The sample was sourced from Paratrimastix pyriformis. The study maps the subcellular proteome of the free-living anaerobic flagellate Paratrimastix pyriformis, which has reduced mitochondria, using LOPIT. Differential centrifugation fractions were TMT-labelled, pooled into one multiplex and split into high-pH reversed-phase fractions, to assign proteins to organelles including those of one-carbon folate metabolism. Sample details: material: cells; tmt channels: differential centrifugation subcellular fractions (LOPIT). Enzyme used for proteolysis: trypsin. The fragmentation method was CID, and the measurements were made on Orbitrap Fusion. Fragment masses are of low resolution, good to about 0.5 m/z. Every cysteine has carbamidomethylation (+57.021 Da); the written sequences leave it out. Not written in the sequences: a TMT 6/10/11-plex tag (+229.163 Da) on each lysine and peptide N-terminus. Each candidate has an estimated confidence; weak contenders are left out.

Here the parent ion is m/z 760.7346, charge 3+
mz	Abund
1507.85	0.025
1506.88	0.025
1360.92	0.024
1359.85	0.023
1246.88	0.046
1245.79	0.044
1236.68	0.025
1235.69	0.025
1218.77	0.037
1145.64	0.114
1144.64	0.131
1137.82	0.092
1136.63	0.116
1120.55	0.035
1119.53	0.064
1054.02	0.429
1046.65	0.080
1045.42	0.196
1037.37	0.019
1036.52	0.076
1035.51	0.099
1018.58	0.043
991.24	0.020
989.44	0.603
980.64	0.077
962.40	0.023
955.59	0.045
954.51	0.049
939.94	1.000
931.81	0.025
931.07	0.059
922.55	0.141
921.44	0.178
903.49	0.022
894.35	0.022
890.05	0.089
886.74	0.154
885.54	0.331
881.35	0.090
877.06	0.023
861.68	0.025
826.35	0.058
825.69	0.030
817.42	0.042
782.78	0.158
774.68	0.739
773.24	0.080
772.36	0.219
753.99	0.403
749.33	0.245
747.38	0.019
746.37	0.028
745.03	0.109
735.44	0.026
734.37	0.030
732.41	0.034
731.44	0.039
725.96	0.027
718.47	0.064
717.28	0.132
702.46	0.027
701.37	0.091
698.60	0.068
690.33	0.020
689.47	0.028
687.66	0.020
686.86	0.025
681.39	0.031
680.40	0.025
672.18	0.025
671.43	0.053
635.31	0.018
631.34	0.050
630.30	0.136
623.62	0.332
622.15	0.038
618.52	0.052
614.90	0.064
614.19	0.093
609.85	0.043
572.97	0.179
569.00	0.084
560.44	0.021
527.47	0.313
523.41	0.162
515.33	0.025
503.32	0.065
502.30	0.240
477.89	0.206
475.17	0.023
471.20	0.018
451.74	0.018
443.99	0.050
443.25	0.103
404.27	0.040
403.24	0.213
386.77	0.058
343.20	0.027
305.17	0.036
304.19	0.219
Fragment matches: y2+ (304.19), y3+ (403.24), y3+ iso1 (404.27), b7++ (443.25), y4+ (502.30), y4+ iso1 (503.32), b3+ (515.33), b8++ (523.41), y10++ (569.00), b9++ (572.97), y11++ (618.52), b10++ (623.62), y5+ or b4+ (630.30), b11++ (680.40), b5+ (701.37), b5+ iso1 (702.46), y6+ (717.28), y6+ iso1 (718.47), b12-H2O++ (745.03), b12++ (753.99), b6+ (772.36), b6+ iso1 (773.24), y7+ (774.68), b13++ (782.78), b7+ (885.54), b7+ iso1 (886.74), b15++ (890.05), y8-H2O+ (903.49), y8+ (921.44), y17++ or b16++ (939.94), b17++ (989.44), y9+ (1035.51), y9+ iso1 (1036.52), b8+ (1045.42), b18++ (1054.02), y10+ (1136.63), y10+ iso1 (1137.82), b9+ (1144.64), b9+ iso1 (1145.64), y11+ (1235.69), b10+ (1245.79), b11+ (1359.85), b11+ iso1 (1360.92), b12+ (1506.88), b12+ iso1 (1507.85)
Plausible peptides: {"ATLDAALCVTNFGSQVVER": "very high"}
Molecular formula: C95[13C]4H163N26[15N]O32S; Monoisotopic mass: 2279.1783 Da; Source protein: Actin-related protein 2/3 complex subunit 4 (PAPYR_2149, A0ABQ8UVG5); Protein positions: 510-528; Taxon: Paratrimastix pyriformis; Neutral mass: 2279.182 Da